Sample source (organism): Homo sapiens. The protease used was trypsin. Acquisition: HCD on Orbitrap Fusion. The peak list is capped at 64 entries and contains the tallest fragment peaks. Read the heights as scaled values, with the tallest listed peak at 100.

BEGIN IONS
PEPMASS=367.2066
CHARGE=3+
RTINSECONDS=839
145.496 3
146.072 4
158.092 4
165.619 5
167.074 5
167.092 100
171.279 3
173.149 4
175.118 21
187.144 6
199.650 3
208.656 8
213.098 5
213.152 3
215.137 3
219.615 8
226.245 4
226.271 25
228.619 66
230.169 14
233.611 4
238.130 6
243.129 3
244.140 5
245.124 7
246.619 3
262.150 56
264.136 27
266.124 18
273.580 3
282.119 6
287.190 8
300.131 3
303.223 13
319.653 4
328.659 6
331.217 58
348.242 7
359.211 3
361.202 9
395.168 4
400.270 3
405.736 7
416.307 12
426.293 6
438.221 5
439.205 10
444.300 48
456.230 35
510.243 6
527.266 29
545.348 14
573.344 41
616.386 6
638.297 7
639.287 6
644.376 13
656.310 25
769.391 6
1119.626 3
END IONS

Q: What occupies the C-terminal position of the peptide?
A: Arginine [R].

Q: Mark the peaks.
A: 158.092 [y1-NH3]; 175.118 [y1]; 219.615 [y3-H2O(2+)]; 228.619 [y3(2+)]; 230.169 [whole tag]; 238.130 [internal AH(+57.02)-CO]; 244.140 [y2-H2O]; 245.124 [y2-NH3]; 262.150 [y2]; 264.136 [y4(2+)]; 266.124 [internal AH(+57.02)]; 282.119 [internal H(+57.02)S]; 303.223 [a1]; 319.653 [y5-H2O(2+)]; 328.659 [y5(2+)]; 331.217 [b1]; 361.202 [precursor-H2O(3+)]; 395.168 [internal EAH(+57.02)]; 416.307 [a2]; 426.293 [b2-H2O]; 438.221 [y3-H2O]; 439.205 [y3-NH3]; 444.300 [b2]; 456.230 [y3]; 510.243 [y4-NH3]; 527.266 [y4]; 545.348 [a3]; 573.344 [b3]; 616.386 [a4]; 638.297 [y5-H2O]; 639.287 [y5-NH3]; 644.376 [b4]; 656.310 [y5]; 769.391 [y6]

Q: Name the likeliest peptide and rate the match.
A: (+229.16)-TIEAH(+57.02)SR (fairly confident)